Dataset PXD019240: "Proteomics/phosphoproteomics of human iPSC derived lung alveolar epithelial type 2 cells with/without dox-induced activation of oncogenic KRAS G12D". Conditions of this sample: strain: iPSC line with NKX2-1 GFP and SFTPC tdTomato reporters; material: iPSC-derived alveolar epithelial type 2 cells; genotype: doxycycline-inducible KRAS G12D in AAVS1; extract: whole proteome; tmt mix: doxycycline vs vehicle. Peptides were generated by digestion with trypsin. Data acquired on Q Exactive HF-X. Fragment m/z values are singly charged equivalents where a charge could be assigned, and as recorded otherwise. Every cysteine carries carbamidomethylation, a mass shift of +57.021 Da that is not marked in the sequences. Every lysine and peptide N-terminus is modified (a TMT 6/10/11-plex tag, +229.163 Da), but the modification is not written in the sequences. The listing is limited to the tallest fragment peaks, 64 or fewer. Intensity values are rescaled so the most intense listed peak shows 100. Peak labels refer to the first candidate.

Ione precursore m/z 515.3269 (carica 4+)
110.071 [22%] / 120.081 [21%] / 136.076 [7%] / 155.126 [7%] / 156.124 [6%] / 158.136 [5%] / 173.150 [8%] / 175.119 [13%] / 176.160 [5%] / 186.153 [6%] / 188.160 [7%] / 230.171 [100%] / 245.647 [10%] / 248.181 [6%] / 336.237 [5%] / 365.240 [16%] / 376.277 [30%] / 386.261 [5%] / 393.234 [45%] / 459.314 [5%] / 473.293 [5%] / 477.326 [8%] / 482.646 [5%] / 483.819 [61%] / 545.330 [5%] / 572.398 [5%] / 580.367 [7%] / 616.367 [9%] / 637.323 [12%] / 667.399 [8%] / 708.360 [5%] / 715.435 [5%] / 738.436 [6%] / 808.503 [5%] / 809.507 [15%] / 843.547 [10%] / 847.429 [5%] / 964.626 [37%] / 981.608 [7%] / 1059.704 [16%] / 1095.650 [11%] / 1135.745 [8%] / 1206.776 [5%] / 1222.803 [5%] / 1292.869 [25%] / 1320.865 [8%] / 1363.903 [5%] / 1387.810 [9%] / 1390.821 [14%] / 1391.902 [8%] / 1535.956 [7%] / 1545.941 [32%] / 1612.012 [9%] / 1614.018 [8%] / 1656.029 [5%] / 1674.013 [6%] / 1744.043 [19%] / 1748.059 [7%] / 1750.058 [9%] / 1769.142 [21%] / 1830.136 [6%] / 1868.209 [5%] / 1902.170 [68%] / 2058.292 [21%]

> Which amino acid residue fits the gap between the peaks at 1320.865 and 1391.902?
They sit 71.037 apart, and that matches alanine (A) (residue mass 71.037).

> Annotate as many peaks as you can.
{"120.081": "imm F", "136.076": "imm Y", "230.171": "cleaved tag", "365.240": "a1", "376.277": "y1", "393.234": "b1", "580.367": "y3", "667.399": "y4", "738.436": "y5", "1292.869": "a6", "1320.865": "b6", "1363.903": "a7", "1391.902": "b7", "1535.956": "b9", "2058.292": "p"}

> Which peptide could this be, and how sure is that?
YKKGGVASGFK (confidence 99%)